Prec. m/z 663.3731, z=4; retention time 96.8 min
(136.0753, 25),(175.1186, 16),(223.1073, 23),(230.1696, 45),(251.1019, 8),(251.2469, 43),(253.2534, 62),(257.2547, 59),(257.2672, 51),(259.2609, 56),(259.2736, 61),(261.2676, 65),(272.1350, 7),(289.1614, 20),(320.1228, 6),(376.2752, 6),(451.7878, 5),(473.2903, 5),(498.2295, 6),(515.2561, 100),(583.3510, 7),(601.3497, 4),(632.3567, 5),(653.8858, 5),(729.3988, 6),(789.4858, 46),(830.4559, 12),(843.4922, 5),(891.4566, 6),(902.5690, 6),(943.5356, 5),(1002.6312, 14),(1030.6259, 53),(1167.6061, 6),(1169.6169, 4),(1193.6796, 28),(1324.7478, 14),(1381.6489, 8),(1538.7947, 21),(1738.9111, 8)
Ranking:
#1 [+229.1629]-K[+229.1629]SDLQYITQQK[+229.1629]DPENR (secure, 99%)
Monoisotopic mass: 2649.4695 Da | Matched intensity: 42% | Backbone bonds with an ion: 8 of 15 | Organism: Mytilus galloprovincialis | Residues whose order the peaks leave open: K1-D3, T8-D12, P13-E14
Fragment assignments: 136.0753 = immonium Y; 175.1186 = y1; 230.1696 = whole tag; 272.1350 = y2-NH3; 289.1614 = y2; 451.7878 = b4++; 498.2295 = y4-NH3; 515.2561 = y4; 601.3497 = internal-QK[+229.1629]D; 653.8858 = b7++; 729.3988 = y10++; 789.4858 = b3; 902.5690 = b4; 1002.6312 = a5; 1030.6259 = b5; 1193.6796 = b6

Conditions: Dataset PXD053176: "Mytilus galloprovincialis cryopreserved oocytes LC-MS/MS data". The origin of the sample is Mytilus galloprovincialis. Protease for the digest: trypsin. Acquisition was done on LTQ Orbitrap Elite.